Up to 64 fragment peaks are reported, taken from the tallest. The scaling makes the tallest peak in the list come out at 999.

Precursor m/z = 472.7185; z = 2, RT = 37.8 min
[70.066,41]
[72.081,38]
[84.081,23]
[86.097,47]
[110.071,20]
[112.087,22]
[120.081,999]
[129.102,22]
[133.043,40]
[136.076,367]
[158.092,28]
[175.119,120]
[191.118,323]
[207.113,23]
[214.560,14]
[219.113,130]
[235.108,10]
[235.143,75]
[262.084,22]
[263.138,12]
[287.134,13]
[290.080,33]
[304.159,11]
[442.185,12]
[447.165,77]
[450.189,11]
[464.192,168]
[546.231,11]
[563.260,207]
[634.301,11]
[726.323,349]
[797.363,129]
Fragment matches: 175.119 = y1; 304.159 = y2; 464.192 = y3; 563.260 = y4; 726.323 = y5; 797.363 = y6; 219.113 = b2; 158.092 = y1-NH3; 287.134 = y2-NH3; 447.165 = y3-NH3; 546.231 = y4-NH3; 191.118 = a2; 207.113 = AY-CO internal; 235.108 = AY internal; 235.143 = YV-CO internal; 262.084 = C(+57.02)E-CO internal; 263.138 = YV internal; 290.080 = C(+57.02)E internal; 72.081 = imm(V); 112.087 = imm(R-NH3); 120.081 = imm(F); 133.043 = imm(C(cam)); 136.076 = imm(Y)
Ranked matches:
  FAYVC(+57.02)ER [0.99]
Modified residues: carbamidomethylation on C5 | Chemical formula: C42H61N11O12S | Precursor mass error: +0.3 ppm | Intensity explained: 94% | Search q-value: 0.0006 | From protein: C-type lectin domain-containing protein (DPMN_100975, A0A9D4LGP6) | Residues whose order the peaks leave open: none

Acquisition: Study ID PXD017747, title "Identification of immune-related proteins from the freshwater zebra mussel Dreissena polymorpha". Sample: Dreissena polymorpha. Protein cleavage by trypsin. These spectra were measured on Q Exactive HF.